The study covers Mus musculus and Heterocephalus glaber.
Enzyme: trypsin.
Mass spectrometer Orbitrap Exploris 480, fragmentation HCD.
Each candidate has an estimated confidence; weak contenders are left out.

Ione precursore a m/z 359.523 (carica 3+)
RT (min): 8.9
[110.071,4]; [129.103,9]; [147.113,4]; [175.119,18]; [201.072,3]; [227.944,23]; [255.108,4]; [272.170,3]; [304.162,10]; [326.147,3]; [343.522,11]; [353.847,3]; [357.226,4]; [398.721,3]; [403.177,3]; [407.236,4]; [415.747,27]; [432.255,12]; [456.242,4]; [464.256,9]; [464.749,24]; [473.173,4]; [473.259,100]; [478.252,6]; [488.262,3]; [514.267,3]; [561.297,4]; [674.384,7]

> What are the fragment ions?
y1 175.119
y2 304.162
y3 432.255
y4 561.297
y5 674.384
y6++ 415.747
y7++ 473.259
b3 403.177
y6-NH3++ 407.236
y7-H2O++ 464.256
y7-NH3++ 464.749
prec-NH3+++ 353.847

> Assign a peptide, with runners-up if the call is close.
MDRIEKER (0.99)

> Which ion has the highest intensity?
The ion observed at m/z 473.259 is y7++. It represents the last 7 residues (DRIEKER), charge 2+.

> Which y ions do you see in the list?
y1, y2, y3, y4, y5, y6 and y7.

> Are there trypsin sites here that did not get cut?
2, on the C-terminal side of R3 and K6.

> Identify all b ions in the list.
b3.